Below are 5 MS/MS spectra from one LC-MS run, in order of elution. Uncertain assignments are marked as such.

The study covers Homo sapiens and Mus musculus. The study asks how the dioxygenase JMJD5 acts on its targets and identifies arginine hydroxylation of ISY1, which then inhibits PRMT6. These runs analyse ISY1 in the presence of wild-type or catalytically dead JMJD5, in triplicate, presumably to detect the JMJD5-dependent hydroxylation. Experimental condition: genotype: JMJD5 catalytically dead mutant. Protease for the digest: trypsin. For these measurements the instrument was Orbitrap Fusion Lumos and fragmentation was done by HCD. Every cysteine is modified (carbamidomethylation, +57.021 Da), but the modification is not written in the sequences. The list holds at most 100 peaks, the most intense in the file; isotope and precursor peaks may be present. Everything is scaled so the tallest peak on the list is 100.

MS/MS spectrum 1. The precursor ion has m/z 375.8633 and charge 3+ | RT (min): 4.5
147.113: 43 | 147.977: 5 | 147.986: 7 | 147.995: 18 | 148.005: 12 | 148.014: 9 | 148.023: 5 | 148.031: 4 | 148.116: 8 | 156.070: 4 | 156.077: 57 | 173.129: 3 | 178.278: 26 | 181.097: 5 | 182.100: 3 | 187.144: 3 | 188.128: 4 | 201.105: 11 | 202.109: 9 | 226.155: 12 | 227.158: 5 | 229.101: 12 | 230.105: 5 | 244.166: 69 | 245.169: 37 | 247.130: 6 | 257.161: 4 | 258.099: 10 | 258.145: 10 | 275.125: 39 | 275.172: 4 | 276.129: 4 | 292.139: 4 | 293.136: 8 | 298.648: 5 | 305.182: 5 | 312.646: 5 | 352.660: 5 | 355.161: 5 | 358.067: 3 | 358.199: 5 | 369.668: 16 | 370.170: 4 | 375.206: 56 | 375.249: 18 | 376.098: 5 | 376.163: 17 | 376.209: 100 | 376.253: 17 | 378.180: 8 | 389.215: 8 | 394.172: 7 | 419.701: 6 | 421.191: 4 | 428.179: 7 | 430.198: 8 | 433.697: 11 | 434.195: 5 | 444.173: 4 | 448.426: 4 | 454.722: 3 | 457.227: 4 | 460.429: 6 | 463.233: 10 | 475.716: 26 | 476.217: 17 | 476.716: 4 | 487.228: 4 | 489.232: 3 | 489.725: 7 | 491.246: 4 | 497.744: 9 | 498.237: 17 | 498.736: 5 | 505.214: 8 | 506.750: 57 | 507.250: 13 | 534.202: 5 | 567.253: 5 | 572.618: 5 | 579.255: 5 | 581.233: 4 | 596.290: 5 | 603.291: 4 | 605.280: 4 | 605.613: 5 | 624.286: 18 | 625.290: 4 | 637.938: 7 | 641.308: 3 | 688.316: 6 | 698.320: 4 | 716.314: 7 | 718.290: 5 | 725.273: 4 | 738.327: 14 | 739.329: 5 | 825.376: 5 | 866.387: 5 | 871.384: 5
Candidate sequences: none found
Neutral mass: 1124.568 Da

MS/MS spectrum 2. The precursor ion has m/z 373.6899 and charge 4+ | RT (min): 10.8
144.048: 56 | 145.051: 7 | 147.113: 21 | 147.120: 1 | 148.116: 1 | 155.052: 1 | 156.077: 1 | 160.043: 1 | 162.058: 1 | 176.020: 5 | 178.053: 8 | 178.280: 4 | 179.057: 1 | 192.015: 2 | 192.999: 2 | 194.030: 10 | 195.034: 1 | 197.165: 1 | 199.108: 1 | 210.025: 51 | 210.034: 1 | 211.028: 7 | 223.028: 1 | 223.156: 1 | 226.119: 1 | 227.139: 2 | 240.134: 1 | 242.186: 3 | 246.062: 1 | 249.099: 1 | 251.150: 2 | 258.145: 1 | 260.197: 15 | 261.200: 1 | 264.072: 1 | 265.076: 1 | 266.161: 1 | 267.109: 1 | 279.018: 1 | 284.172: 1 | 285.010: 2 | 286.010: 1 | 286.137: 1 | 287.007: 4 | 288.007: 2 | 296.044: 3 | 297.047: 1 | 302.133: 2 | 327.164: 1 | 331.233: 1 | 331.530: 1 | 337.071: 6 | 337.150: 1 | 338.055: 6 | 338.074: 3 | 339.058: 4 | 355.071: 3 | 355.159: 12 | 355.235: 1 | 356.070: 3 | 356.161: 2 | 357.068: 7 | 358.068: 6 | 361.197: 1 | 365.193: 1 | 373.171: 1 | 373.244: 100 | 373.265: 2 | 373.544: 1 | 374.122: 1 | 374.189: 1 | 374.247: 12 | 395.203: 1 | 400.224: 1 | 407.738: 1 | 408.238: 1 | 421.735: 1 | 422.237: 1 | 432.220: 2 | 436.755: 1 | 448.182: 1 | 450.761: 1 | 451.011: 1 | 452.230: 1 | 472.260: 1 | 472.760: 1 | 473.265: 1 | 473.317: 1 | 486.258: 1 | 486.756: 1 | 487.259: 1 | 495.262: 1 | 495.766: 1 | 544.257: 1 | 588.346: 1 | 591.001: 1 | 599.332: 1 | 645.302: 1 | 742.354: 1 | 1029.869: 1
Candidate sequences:
#1 HLQENKPTMEHK: 90%
Precursor mass error: +0.3 ppm | Intensity explained: 7% | Backbone bonds with an ion: 7 of 11 | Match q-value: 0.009 | Neutral mass: 1490.730 Da
Marked peaks: 147.113 y1, 251.150 b2, 223.156 a2, 645.302 y5, 284.172 y2, 742.354 y6, 266.161 y2-H2O, 361.197 b3-H2O, 395.203 y3-H2O, 544.257 y4, 148.116 y1 13C, 452.230 y11+++

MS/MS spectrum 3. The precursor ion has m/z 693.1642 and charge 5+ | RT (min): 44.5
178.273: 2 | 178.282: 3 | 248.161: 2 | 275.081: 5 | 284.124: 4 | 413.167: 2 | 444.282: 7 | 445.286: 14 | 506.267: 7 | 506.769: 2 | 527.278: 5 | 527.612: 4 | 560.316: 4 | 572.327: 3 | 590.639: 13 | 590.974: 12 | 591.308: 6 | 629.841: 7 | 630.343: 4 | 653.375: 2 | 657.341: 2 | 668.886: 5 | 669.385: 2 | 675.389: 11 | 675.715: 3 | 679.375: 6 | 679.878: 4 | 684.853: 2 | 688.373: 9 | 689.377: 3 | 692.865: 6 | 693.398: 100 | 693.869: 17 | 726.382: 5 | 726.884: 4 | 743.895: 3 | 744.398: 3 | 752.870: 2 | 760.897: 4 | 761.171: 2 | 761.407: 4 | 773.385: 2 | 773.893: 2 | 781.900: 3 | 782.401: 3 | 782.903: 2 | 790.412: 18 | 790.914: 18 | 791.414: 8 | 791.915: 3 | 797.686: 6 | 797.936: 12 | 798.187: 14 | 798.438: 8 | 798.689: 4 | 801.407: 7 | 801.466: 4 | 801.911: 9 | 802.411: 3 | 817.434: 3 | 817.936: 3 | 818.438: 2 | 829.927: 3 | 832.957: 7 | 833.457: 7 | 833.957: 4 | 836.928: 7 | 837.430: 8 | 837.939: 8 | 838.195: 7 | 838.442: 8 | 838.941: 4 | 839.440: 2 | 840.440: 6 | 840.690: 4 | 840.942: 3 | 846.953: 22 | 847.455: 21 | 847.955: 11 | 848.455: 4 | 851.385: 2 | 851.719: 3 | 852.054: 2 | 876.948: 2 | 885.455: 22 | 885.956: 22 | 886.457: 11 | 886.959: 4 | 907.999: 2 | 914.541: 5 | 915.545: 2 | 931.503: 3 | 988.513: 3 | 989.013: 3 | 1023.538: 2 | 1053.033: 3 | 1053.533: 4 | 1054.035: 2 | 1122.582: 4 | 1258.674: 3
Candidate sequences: no confident match
Neutral mass: 3460.785 Da

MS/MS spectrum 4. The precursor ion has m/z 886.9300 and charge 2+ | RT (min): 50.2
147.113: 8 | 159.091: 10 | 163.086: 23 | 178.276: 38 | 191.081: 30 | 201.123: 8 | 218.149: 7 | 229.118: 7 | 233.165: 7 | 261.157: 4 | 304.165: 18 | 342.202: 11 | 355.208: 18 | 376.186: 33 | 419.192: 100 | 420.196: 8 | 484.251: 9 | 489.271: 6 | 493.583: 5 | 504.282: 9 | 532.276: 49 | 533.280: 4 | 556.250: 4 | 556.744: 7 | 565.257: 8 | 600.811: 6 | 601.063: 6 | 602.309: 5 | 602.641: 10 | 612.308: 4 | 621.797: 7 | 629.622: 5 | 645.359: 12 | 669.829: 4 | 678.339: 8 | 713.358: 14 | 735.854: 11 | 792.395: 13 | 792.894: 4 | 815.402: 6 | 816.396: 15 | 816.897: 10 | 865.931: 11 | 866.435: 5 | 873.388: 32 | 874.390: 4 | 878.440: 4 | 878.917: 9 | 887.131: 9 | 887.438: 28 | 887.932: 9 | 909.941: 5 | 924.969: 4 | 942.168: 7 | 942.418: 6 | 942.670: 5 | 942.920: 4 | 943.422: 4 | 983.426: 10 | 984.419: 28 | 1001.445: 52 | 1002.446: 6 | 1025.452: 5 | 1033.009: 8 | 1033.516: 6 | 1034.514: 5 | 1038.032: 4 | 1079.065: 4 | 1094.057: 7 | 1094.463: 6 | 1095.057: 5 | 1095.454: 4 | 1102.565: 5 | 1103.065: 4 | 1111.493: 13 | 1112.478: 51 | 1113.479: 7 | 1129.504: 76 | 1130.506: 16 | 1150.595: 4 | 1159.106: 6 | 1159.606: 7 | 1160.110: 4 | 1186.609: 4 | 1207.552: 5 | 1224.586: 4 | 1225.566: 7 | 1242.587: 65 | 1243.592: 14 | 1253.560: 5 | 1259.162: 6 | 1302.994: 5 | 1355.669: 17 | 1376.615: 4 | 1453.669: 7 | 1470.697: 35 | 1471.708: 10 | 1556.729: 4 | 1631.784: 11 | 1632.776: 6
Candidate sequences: unassigned
Neutral mass: 1771.845 Da

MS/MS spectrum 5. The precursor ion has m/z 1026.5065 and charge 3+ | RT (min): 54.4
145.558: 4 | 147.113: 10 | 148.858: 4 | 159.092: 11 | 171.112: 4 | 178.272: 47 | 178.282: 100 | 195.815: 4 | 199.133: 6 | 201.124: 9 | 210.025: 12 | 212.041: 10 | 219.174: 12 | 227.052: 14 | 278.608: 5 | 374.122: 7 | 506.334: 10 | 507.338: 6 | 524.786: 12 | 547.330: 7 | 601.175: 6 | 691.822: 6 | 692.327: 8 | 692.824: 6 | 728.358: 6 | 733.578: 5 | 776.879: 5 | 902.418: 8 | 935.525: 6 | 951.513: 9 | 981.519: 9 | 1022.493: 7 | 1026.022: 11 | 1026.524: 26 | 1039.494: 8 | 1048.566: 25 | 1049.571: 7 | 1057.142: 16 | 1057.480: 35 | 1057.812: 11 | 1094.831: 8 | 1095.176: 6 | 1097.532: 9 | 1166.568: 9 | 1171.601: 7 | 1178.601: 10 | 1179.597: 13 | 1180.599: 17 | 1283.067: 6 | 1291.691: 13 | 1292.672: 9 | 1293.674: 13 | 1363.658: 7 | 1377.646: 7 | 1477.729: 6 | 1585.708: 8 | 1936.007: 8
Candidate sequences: no confident match
Neutral mass: 3076.498 Da